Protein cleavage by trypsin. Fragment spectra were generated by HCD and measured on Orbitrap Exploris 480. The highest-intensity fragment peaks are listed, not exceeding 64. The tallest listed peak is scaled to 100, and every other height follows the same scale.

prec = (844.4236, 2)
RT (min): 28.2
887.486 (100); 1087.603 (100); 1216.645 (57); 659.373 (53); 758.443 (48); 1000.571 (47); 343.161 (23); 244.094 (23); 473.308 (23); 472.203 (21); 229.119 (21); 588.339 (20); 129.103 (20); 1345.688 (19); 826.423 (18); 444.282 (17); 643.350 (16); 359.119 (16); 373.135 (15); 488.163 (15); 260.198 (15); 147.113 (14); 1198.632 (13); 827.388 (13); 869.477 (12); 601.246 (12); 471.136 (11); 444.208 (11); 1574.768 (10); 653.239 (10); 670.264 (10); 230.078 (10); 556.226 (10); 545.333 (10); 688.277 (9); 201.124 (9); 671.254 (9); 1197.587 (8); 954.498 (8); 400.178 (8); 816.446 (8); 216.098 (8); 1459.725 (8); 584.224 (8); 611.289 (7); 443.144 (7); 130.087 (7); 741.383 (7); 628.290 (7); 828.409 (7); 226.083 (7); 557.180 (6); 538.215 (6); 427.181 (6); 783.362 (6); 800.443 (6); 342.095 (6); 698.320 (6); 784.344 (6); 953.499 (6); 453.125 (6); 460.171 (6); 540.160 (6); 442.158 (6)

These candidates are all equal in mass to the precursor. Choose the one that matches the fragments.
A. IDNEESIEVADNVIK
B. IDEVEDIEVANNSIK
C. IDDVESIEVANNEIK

IDNEESIEVADNVIK, listed as A. b and y ions with a match: 18 for A, 5 for B and 5 for C.

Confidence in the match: 99%
Assignments:
m/z 129.10: y1-H2O
m/z 130.09: y1-NH3
m/z 147.11: y1
m/z 201.12: a2
m/z 216.10: NE-CO internal
m/z 226.08: NE-H2O internal
m/z 229.12: b2
m/z 230.08: DN internal
m/z 244.09: NE internal
m/z 260.20: y2
m/z 343.16: b3
m/z 359.12: DNE internal
m/z 373.14: NEE internal
m/z 444.21: a4
m/z 460.17: NEES internal
m/z 472.20: b4
m/z 473.31: y4
m/z 488.16: DNEE internal
m/z 584.22: b5-NH3
m/z 588.34: y5
m/z 601.25: b5
m/z 659.37: y6
m/z 670.26: b6-H2O
m/z 671.25: b6-NH3
m/z 688.28: b6
m/z 758.44: y7
m/z 784.34: b7-NH3
m/z 869.48: y8-H2O
m/z 887.49: y8
m/z 1000.57: y9
m/z 1087.60: y10
m/z 1198.63: y11-H2O
m/z 1216.65: y11
m/z 1345.69: y12
m/z 1459.73: y13
m/z 1574.77: y14